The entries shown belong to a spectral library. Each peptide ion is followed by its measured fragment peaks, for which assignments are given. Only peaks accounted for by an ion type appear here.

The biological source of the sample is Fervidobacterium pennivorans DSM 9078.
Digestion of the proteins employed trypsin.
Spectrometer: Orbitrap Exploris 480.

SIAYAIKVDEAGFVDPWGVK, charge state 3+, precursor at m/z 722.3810
120.081	33	imm. F
129.102	24	y1-H2O
130.086	3	y1-NH3
136.076	9	imm. Y
147.112	6	y1
159.091	2	imm. W
173.128	100	a2
177.102	4	GF-CO internal
201.123	41	b2
205.097	3	GF internal
207.113	6	AY-CO internal
235.107	11	AY internal
242.186	5	IK internal
254.149	2	b3-H2O
256.144	2	PW-CO internal
272.160	15	b3
284.139	2	PW internal
303.204	6	y3
306.144	18	AYA internal
341.160	4	PWG internal
343.197	2	KVD internal
419.228	4	IAYA internal
440.225	4	PWGV internal
456.189	2	DPWG internal
488.248	2	b5-H2O
506.258	3	b5
586.333	50	y5
701.359	14	y6
773.894	5	y14++
800.429	13	y7
947.497	10	y8
983.012	3	y18++
983.506	5	y18++ 13C
1004.518	15	y9
1075.552	7	y10
1090.581	2	b10
1218.637	3	b12
1319.623	11	y12
1418.688	10	y13
1546.786	4	y14
Certainty: 0.99

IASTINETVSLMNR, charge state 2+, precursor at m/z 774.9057
157.133	21	a2
171.076	5	ST-H2O internal
175.119	9	y1
185.128	32	b2
187.144	7	TI-CO internal
189.087	5	ST internal
215.139	4	TI internal
228.134	4	IN internal
244.093	5	NE internal
254.150	5	b3-H2O
272.163	7	b3
289.161	6	y2
355.197	26	b4-H2O
373.208	8	b4
420.203	8	y3
533.288	8	y4
620.318	32	y5
719.387	19	y6
820.434	41	y7
931.464	4	y8-H2O
949.477	28	y8
1045.510	6	y9-H2O
1046.497	11	y9-NH3
1063.519	100	y9
1159.583	4	y10-NH3
1176.604	26	y10
1277.649	12	y11
1364.685	22	y12
1435.722	6	y13
Certainty: 0.99